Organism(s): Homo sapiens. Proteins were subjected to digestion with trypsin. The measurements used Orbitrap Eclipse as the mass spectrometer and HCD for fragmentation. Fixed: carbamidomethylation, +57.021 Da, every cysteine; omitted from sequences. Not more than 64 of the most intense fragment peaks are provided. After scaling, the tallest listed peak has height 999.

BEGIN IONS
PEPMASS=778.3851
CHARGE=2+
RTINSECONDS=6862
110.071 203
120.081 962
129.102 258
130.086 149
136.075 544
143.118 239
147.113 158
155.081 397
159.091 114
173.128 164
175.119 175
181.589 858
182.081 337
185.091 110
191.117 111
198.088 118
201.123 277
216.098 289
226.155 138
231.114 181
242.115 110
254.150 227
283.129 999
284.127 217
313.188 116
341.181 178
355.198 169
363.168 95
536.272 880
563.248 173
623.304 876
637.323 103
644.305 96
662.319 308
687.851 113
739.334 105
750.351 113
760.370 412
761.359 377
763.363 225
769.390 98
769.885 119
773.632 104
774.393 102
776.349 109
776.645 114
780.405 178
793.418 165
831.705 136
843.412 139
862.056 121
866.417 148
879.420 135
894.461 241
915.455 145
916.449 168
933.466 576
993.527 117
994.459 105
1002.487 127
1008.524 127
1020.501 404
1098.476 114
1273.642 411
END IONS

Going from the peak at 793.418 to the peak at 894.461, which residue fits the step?
Gap 101.043: threonine (T), residue mass 101.048.

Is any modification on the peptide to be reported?
No, nothing to report.

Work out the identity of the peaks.
120.081: immonium F, 136.075: immonium Y, 155.081: int. PG, 173.128: int. VT-CO, 182.081: y1, 185.091: int. SP, 198.088: b2-H2O, 201.123: int. VT, 216.098: b2, 242.115: int. SPG, 254.150: int. PGV, 283.129: y2, 341.181: int. SPGV, 355.198: int. GLSP, 363.168: b3, 536.272: y5, 563.248: b5, 623.304: y6, 644.305: b6-H2O, 662.319: b6, 763.363: b7, 769.390: precursor-H2O 2+, 793.418: y8, 894.461: y9, 915.455: b9-H2O, 916.449: b9-NH3, 933.466: b9, 993.527: y10, 1002.487: b10-H2O, 1020.501: b10, 1273.642: b13

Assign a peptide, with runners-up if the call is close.
NTFAEVTGLSPGVTY
Certainty: 99%
Close rivals: none

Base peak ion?
Identity of m/z 283.129: y2 - the last 2 residues (TY), charge 1+.

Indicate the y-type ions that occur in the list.
y1, y2, y5, y6, y8, y9 and y10.